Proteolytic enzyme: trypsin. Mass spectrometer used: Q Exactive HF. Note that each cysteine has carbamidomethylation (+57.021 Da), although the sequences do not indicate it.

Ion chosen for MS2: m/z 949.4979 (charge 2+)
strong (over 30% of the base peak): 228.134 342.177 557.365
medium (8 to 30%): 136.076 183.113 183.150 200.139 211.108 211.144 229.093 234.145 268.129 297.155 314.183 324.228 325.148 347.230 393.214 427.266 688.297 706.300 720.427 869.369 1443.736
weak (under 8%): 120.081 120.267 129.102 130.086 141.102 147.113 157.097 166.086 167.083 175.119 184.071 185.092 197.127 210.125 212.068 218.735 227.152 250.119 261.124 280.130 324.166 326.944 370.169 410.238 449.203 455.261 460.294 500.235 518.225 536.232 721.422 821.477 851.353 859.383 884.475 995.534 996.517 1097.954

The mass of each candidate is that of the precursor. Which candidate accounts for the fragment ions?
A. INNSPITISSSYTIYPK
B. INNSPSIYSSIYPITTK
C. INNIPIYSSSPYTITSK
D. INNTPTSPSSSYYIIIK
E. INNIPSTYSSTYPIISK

INNIPSTYSSTYPIISK, labeled E.

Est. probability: 99%
Peak labels: 129.102 [y1-H2O]; 130.086 [y1-NH3]; 136.076 [imm Y]; 147.113 [y1]; 157.097 [int(PS-CO)]; 167.083 [int(PS-H2O)]; 183.150 [int(IP-CO)]; 185.092 [int(PS)]; 200.139 [a2]; 210.125 [b2-H2O]; 211.108 [b2-NH3]; 211.144 [int(IP)]; 228.134 [b2]; 229.093 [int(NN)]; 234.145 [y2]; 261.124 [int(YP)]; 314.183 [a3]; 324.166 [b3-H2O]; 324.228 [int(PII)]; 325.148 [b3-NH3]; 342.177 [b3]; 347.230 [y3]; 427.266 [a4]; 449.203 [int(PSTY)]; 455.261 [b4]; 536.232 [int(PSTYS)]; 557.365 [y5]; 720.427 [y6]; 821.477 [y7]; 995.534 [y9]; 1443.736 [y13]